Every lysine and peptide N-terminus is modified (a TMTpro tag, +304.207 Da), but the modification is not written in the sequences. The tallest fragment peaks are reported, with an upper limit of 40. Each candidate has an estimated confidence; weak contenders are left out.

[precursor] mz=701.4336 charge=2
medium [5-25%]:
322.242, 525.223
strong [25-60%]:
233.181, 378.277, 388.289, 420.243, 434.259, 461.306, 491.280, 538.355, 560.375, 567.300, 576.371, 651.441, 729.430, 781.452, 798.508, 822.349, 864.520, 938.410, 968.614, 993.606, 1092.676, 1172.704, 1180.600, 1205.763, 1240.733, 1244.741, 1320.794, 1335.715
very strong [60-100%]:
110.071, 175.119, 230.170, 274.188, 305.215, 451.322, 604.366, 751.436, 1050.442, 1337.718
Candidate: EGLFLSK (0.50); EGIFISK (0.50)
The sequence fits with Ile and with Leu.
Neutral mass: 1400.853 Da
Peak identities, assuming the first:
m/z 451.32: y1 +K
m/z 538.36: y2 +S
m/z 651.44: y3 +L
m/z 798.51: y4 +F
m/z 968.61: y6 +GL
m/z 434.26: b1 +E
m/z 491.28: b2 +G
m/z 604.37: b3 +L
m/z 751.44: b4 +F
m/z 864.52: b5 +L
m/z 576.37: a3
m/z 305.22: intact tag

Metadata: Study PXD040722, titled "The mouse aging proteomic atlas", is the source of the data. The sample material stems from Mus musculus. Sample conditions: strain: C57BL/6J; genotype: wild type; mixed in run: ages 6, 15, 24 and 30 months. For digestion, trypsin was used. Data were collected on Orbitrap Fusion Lumos.